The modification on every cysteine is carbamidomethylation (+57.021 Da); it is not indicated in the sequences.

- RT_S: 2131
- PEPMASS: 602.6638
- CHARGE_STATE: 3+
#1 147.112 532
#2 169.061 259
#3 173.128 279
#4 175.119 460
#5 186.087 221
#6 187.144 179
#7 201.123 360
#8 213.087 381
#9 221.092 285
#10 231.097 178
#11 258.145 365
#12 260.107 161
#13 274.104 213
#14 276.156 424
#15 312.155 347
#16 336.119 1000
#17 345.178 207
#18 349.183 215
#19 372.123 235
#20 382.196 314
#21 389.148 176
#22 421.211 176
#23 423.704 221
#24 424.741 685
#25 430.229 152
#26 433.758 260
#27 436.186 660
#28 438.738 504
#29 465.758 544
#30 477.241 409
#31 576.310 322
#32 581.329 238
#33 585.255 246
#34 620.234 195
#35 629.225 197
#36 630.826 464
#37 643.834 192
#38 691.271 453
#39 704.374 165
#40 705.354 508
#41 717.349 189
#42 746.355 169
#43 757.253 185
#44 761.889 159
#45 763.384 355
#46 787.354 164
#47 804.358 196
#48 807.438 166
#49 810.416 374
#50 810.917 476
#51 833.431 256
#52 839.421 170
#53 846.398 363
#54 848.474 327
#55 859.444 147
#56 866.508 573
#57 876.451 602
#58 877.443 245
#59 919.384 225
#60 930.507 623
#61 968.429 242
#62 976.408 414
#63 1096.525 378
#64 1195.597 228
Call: KDERPHLPGQQM[Oxidation]ILK (confidence 90%)
Theoretical neutral mass: 1804.9618 Da | Error: +4.3 ppm | Backbone bonds with an ion: 5 of 14 | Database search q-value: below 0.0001 | Source protein: Complement C3 (C3, A0A6J2C6Z1) | Species: Zalophus californianus | Observed mass: 1804.970 Da | Residues whose order the peaks leave open: K1-H6, P8-Q11
Fragment ions: 147.112: y_1+ | 187.144: y_3++ | 345.178: a_3+ | 382.196: b_6++ | 430.229: b_7-NH3++ | 433.758: y_8-CH4SO++ | 438.738: b_7++ | 465.758: y_8++ | 581.329: precursor-CH4SO+++ | 643.834: b_11++ | 717.349: b_12++ | 746.355: b_6-NH3+ | 763.384: b_6+ | 859.444: b_7-NH3+ | 866.508: y_8-CH4SO+ | 930.507: y_8+

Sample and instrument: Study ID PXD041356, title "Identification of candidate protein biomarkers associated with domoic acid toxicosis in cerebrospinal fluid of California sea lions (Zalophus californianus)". Species of origin: Zalophus californianus. The sample: material: cerebrospinal fluid; setting: stranded animals in rehabilitation, collected post-mortem. Proteolytic enzyme: trypsin. Tandem mass spectra were obtained on Orbitrap Fusion Lumos.